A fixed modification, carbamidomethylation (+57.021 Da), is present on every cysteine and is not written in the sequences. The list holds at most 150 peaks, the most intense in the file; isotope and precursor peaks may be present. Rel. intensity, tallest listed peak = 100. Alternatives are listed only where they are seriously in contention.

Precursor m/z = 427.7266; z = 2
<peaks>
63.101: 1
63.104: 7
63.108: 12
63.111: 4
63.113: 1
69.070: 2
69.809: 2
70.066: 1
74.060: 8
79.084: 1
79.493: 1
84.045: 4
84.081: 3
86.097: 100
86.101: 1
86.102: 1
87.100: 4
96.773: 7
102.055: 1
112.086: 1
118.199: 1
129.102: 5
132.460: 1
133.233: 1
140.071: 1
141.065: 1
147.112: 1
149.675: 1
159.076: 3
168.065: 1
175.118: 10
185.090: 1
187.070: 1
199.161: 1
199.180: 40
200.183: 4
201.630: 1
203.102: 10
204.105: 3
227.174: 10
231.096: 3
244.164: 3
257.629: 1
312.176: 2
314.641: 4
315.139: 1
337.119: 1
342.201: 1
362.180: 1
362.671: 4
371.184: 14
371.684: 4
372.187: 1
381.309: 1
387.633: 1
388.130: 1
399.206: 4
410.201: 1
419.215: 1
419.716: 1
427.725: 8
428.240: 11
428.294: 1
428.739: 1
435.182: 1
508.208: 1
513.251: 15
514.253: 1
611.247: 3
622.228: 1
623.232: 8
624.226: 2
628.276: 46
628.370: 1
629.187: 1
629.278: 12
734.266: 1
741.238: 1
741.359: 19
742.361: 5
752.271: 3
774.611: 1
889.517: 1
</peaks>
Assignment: ILDNSHR (prob. 99%)
PTMs: none
Formula: C35H59N13O12
Theoretical neutral mass: 853.4406 Da
Precursor error: -2.3 ppm
Share of listed intensity explained: 70%
Cleavages seen: 6 of 6
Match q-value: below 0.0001
Neutral mass: 853.439 Da
Order not shown by the fragments: none
Peaks accounted for:
- L/I immonium, 86.097
- L/I immonium+i, 87.100
- R-NH3 immonium, 112.086
- y1, 175.118
- a2, 199.180
- a2+i, 200.183
- b2, 227.174
- y2, 312.176
- y5²⁺, 314.641
- y5²⁺+i, 315.139
- b3, 342.201
- y6-H2O²⁺, 362.180
- y6-NH3²⁺, 362.671
- y6²⁺, 371.184
- y6²⁺+i, 371.684
- y6²⁺+2i, 372.187
- y3, 399.206
- prec-NH3²⁺, 419.215
- prec-NH3²⁺+i, 419.716
- prec²⁺, 427.725
- y4, 513.251
- y4+i, 514.253
- y5-NH3, 611.247
- y5, 628.276
- y5+i, 629.278
- y6, 741.359
- y6+i, 742.361

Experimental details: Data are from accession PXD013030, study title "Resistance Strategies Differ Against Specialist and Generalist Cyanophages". The sample: organism: Synechococcus; treatment: cyanophage infection. Proteolysis: trypsin. The spectra come from Q Exactive, and fragmentation was by HCD.